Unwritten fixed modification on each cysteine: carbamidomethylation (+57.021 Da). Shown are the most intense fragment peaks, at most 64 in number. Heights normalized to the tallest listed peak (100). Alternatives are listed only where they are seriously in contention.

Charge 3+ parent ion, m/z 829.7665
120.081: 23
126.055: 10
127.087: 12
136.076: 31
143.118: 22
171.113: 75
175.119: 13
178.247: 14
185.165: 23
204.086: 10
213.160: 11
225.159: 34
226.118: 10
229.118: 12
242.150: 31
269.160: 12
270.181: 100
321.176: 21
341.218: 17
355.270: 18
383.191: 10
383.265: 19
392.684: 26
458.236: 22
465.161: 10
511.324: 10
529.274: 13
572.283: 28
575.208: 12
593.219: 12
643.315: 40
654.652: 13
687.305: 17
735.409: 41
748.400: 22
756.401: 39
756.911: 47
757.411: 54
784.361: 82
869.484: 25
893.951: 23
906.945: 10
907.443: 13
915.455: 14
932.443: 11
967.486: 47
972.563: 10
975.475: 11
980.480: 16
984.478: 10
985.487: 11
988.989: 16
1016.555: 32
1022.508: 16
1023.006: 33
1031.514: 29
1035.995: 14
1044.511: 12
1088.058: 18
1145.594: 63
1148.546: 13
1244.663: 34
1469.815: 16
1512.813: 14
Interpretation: VAVIQFSDDPK[Carbamyl]VEFLLNAHSSK (90%)
Modifications: carbamylation on K11
Chemical formula: C112H175N29O35
Error: -1.2 ppm
Bonds covered: 15 of 21
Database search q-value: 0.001
Protein match: Collagen alpha-3(VI) chain (COL6A3, P12111)
Residues: 1271-1292
Precursor neutral mass: 2486.278 Da
Residues whose order the peaks leave open: V1-A2, S7-D9, P10-K11, S20-K22
Peak labels:
m/z 120.081: immonium F
m/z 143.118: a2
m/z 171.113: b2
m/z 185.165: internal VI-CO
m/z 213.160: internal VI
m/z 229.118: internal VE
m/z 242.150: internal IQ
m/z 269.160: internal PK[Carbamyl]
m/z 270.181: b3
m/z 321.176: y3
m/z 341.218: internal VIQ
m/z 355.270: a4
m/z 383.265: b4
m/z 458.236: y4
m/z 465.161: internal FSDD
m/z 511.324: b5
m/z 529.274: y5
m/z 643.315: y6
m/z 748.400: y13-NH3^2
m/z 756.401: y7
m/z 756.911: y13^2
m/z 757.411: y13^2+i
m/z 869.484: y8
m/z 906.945: y16-NH3^2
m/z 907.443: y16-NH3^2+i
m/z 915.455: y16^2
m/z 975.475: b9
m/z 980.480: y17-NH3^2
m/z 988.989: y17^2
m/z 1016.555: y9
m/z 1044.511: y18-NH3^2
m/z 1145.594: y10
m/z 1244.663: y11
m/z 1512.813: y13

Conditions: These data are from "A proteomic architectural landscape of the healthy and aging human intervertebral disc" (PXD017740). The sample under study is from Homo sapiens. Sample conditions: material: intervertebral disc; extract: 4M guanidine hydrochloride extract, tryptic peptides; fraction: high pH reversed-phase fraction 2. The sample was digested using trypsin. For these measurements the instrument was Orbitrap Fusion Lumos and fragmentation was done by HCD.